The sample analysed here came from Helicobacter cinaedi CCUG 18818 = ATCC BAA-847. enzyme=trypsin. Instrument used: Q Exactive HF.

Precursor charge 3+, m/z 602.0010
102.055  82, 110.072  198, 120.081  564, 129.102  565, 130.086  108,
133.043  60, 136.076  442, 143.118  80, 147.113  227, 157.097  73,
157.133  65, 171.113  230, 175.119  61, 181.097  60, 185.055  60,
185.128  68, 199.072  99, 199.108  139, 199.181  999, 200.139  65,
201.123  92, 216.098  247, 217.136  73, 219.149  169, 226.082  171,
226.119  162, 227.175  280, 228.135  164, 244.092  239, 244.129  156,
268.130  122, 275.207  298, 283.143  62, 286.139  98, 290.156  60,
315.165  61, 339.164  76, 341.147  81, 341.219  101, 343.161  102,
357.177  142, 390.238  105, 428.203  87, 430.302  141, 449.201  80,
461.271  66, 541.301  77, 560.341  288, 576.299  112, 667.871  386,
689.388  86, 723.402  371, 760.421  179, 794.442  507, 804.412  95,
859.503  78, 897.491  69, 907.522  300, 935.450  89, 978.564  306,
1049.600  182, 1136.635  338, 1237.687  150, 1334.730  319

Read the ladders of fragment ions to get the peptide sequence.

The neutral mass is 1802.981 Da for the 3+ precursor at m/z 602.0010.

In the y series, reading runs from the C-terminus and begins at water plus a proton (19.018):
y1 147.113: +128.095 = K
y2 275.207: +128.094 = K
y3 390.238: +115.031 = D
y5 560.341: +170.103 = a gap (could be A + V, or G + L/I, in either order)
y6 723.402: +163.061 = Y
y7 794.442: +71.040 = A
y8 907.522: +113.080 = L/I
y9 978.564: +71.042 = A
y10 1049.600: +71.036 = A
y11 1136.635: +87.035 = S
y12 1237.687: +101.052 = T
y13 1334.730: +97.043 = P
Gap from the last y ion to MH+: 469.26 = a gap of unknown composition

We read the b series from the N-terminus, starting from a proton (1.007):
b2 227.175: +226.168 = a mass that would fit L/I + L/I
b3 341.219: +114.044 = N

Given the precursor mass, the b ion at 341.219 and the y ion at 1334.730 break bonds that are 129.05 apart: E

Partial sequence: <226.168>NEPTSAALAY<170.103>DKK. Any L could be I.

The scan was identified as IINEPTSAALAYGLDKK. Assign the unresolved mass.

II accounts for the 226.168 gap (calc. 226.168).
GL accounts for the 170.103 gap (calc. 170.106).
The whole peptide comes to 1802.978 Da, against 1802.981 measured.

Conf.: 99%
Matched peaks: 147.113 (y1) | 275.207 (y2) | 390.238 (y3) | 560.341 (y5) | 723.402 (y6) | 794.442 (y7) | 907.522 (y8) | 978.564 (y9) | 1049.600 (y10) | 1136.635 (y11) | 1237.687 (y12) | 1334.730 (y13) | 667.871 (y13 2+) | 227.175 (b2) | 341.219 (b3) | 129.102 (y1-H2O) | 130.086 (y1-NH3) | 199.181 (a2) | 143.118 (internal-GL-CO) | 157.133 (internal-AL-CO) | 171.113 (internal-GL) | 181.097 (internal-PT-H2O) | 185.128 (internal-AL) | 199.108 (internal-PT) | 200.139 (internal-IN-CO) | 216.098 (internal-NE-CO) | 226.082 (internal-NE-H2O) | 228.135 (internal-IN) | 244.092 (internal-NE) | 244.129 (internal-DK) | 268.130 (internal-PTS-H2O) | 286.139 (internal-PTS) | 339.164 (internal-INE-H2O) | 341.147 (internal-NEP) | 357.177 (internal-INE) | 449.201 (internal-YGLD) | 541.301 (internal-PTSAAL) | 102.055 (immonium E) | 136.076 (immonium Y)
Further peaks fit a co-eluting peptide: FVTHC(cam)NSC(cam)YFTMVAIDKEGK, charge 4, m/z 602.53; its peaks: 461.271 (y4) | 576.299 (y5) | 689.388 (y6) | 760.421 (y7)